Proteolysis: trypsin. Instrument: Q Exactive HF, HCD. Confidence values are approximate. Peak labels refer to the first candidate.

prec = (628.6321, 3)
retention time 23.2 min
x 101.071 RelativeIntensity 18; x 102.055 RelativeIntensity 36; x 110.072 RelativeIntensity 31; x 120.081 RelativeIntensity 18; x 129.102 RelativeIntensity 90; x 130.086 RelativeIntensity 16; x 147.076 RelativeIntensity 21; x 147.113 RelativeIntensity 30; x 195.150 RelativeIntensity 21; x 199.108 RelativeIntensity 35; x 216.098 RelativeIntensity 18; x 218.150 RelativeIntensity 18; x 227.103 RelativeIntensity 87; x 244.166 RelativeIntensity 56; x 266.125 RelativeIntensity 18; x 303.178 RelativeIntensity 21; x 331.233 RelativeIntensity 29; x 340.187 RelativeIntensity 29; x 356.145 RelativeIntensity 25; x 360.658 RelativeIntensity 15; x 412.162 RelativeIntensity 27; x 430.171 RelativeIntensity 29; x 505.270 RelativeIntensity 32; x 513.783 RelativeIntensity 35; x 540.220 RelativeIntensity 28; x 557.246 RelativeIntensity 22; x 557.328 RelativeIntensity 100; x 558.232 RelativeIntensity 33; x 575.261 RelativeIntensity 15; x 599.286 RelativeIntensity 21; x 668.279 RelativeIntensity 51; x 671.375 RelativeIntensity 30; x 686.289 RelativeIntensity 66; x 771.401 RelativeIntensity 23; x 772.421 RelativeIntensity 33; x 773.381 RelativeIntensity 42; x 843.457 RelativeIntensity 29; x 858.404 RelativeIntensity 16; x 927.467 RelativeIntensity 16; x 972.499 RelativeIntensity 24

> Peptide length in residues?
It contains 16 residues.

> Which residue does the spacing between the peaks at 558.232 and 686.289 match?
The step is 128.057; glutamine (Q) has residue mass 128.059 and matches it.

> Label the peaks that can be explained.
147.113 [y1+ +K] | 218.150 [y2+ +A] | 331.233 [y3+ +L] | 557.328 [y5+ +PE] | 671.375 [y6+ +N] | 772.421 [y7+ +T] | 843.457 [y8+ +A] | 972.499 [y9+ +E] | 430.171 [b3+ +EYH] | 558.232 [b4+ +Q] | 686.289 [b5+ +Q] | 129.102 [y1-H2O+] | 130.086 [y1-NH3+] | 412.162 [b3-H2O+] | 540.220 [b4-H2O+] | 668.279 [b5-H2O+] | 102.055 [a1+] | 199.108 [int(PE-CO)] | 216.098 [int(TN)] | 227.103 [int(PE)] | 266.125 [int(HQ)] | 340.187 [int(PEL)] | 356.145 [int(PEE)] | 557.246 [int(YHQQ)] | 101.071 [imm. Q] | 110.072 [imm. H]

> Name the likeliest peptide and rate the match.
* EYHQQPEEATNPELAK (99%)